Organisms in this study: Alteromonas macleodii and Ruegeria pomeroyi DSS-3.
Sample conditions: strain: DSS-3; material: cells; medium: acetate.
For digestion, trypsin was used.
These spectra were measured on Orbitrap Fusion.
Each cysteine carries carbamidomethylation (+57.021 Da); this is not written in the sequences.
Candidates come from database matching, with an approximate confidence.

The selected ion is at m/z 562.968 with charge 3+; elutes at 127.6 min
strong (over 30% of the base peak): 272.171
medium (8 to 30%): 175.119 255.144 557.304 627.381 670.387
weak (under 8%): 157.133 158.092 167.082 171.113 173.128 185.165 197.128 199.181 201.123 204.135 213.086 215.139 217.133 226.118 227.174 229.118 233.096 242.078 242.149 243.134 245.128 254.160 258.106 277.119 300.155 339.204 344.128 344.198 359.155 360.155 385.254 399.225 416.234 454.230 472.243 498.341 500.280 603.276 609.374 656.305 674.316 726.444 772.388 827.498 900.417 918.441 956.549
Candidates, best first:
- AGIETMAPFVLGLDPR	0.99
PTMs: none
Chemical formula: C76H123N19O22S
Matched intensity: 74%
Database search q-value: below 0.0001
Protein: Mandelate racemase/muconate lactonizing enzyme, putative (SPO1594, Q5LT20)
Residues: 67-82
Taxon: Ruegeria pomeroyi
Neutral mass: 1685.882 Da
Stretches of unproven order: A1-I3, E4-T5, P8-F9, L13-D14
Identified fragments:
* 272.171 = y(2)
* 557.304 = y(5)
* 175.119 = y(1)
* 670.387 = y(6)
* 255.144 = y(2)-NH3
* 674.316 = b(7)
* 245.128 = int PF
* 201.123 = int LD-CO
* 918.441 = b(9)
* 171.113 = int GI
* 217.133 = int PF-CO
* 656.305 = b(7)-H2O
* 242.149 = b(3)
* 213.086 = int DP
* 344.198 = int PFV
* 603.276 = b(6)
* 472.243 = b(5)
* 229.118 = int LD
* 900.417 = b(9)-H2O
* 500.280 = y(4)
* 215.139 = int IE-CO
* 243.134 = int IE
* 158.092 = y(1)-NH3
* 454.230 = b(5)-H2O
* 399.225 = int LGLD
* 233.096 = int TM
* 254.160 = y(2)-H2O
* 300.155 = int GIE
Looks chimeric with: LLDSGVFETVELIPR, 3+, precursor 563.31. Ions: b(2) 227.174, y(3) 385.254, y(4) 498.341, y(5) 627.381, y(7) 827.498